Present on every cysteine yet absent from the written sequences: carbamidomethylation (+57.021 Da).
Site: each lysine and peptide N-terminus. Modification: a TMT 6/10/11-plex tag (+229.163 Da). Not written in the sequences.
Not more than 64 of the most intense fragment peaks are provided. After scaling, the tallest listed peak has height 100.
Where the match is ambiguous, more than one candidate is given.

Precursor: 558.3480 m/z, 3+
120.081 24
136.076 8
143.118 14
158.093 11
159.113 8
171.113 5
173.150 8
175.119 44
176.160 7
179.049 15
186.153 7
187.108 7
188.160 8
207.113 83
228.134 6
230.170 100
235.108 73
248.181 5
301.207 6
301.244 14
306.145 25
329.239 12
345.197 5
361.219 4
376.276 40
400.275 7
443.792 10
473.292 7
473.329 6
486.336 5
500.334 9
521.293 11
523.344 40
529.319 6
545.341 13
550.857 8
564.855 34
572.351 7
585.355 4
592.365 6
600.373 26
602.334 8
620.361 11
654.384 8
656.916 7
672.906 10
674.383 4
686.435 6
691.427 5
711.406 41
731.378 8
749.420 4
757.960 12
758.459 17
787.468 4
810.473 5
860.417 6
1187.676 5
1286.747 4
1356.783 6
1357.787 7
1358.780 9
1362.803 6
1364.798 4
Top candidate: VAEKLEALSVR
Confidence in the match: 0.99
Modified residues: only the fixed ones
Calculated mass: 1672.0289 Da
Intensity explained: 34%
Bond coverage: 9 of 10
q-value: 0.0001
Protein: Ran-specific GTPase-activating protein (Ranbp1, P34022)
Observed mass: 1672.022 Da
Order not fixed by the main ion series: S9-V10
Annotated peaks: 158.093 (y1-NH3), 175.119 (y1), 230.170 (whole tag), 301.244 (a1), 329.239 (b1), 361.219 (y3), 400.275 (b2), 443.792 (b4^2), 500.334 (b5^2), 529.319 (b3), 545.341 (y5), 564.855 (b6^2), 600.373 (b7^2), 656.916 (b8^2), 672.906 (y10^2), 674.383 (y6), 691.427 (b9-H2O^2), 787.468 (y7)

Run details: organism=Mus musculus. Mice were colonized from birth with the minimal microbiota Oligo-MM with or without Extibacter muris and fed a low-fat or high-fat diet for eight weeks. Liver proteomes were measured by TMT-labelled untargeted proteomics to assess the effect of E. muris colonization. Recorded for this sample: material: liver. Cleaved with trypsin. The mass spectrometer was Q Exactive HF.